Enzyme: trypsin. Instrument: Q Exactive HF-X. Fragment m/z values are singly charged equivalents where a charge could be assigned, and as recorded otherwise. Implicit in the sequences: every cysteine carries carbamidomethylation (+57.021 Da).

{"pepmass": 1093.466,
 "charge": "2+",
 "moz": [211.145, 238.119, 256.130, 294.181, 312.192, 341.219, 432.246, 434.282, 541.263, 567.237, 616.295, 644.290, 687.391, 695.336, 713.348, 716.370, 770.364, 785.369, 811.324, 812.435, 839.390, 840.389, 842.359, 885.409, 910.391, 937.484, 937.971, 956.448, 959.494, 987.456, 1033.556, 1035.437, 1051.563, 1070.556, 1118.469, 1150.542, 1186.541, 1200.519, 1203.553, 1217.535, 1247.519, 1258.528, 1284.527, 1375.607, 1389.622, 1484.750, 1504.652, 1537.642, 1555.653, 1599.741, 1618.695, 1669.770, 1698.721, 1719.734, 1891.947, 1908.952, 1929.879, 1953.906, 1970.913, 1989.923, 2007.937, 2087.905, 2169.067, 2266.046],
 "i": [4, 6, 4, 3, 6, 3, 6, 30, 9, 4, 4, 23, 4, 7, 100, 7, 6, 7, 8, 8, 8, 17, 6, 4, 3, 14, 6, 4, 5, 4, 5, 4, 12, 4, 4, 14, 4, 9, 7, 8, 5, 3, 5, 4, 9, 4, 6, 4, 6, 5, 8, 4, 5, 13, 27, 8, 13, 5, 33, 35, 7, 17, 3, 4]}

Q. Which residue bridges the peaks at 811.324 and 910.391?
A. The separation is 99.067, consistent with valine (V) at residue mass 99.068.

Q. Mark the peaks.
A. {"713.348": "y7-H3PO4", "1929.879": "y18-H3PO4", "1719.734": "y16-H3PO4", "541.263": "internal PITND", "1389.622": "y13-H3PO4", "811.324": "y7", "1618.695": "y15-H3PO4", "1203.553": "y11-H3PO4", "432.246": "y4", "238.119": "b3-H2O", "1504.652": "y14-H3PO4", "312.192": "internal PIT", "959.494": "y9-H3PO4", "256.130": "b3", "1375.607": "b13", "616.295": "y6-H3PO4", "1258.528": "b12-H2O", "294.181": "internal PIT-H2O", "910.391": "y8"}

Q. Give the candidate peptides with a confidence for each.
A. ASPITNDGEDEFVPS(ph)DGLDK
Estimated confidence: very strong
Other possibilities: none

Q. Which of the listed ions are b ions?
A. b3 and b13.